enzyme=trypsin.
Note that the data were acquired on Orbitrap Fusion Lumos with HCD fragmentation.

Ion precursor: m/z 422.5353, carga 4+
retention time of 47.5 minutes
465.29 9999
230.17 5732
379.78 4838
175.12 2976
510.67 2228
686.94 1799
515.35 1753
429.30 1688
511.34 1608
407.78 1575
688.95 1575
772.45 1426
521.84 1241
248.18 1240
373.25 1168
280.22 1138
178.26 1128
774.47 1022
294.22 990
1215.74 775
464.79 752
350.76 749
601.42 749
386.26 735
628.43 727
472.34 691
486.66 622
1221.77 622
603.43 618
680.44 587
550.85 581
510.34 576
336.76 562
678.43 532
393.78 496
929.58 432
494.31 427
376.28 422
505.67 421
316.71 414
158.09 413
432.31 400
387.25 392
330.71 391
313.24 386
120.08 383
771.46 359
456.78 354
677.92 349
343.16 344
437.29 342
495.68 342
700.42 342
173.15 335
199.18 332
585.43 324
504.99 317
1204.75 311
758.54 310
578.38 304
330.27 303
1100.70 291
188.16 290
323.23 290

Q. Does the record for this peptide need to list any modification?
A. Yes - a TMT 6/10/11-plex tag on the N-terminus, a TMT 6/10/11-plex tag on K1 and a TMT 6/10/11-plex tag on K7.

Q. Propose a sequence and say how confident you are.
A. (+229.16)-K(+229.16)LNDLIK(+229.16)R
Match probability: 0.99

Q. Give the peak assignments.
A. 158.09 y1-17, 175.12 y1, 230.17 cleaved tag, 294.22 b1^2, 323.23 y3^2, 343.16 internal-LND, 350.76 b2^2, 379.78 y4^2, 407.78 b3^2, 437.29 y5^2, 456.78 b4-17^2, 465.29 b4^2, 494.31 y6^2, 515.35 y2-17, 521.84 b5^2, 550.85 y7^2, 578.38 b6^2, 628.43 y3-17, 758.54 y4, 929.58 b4, 1100.70 y7

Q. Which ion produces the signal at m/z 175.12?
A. That peak, m/z 175.12, is y1: the last residue (R), charge 1+.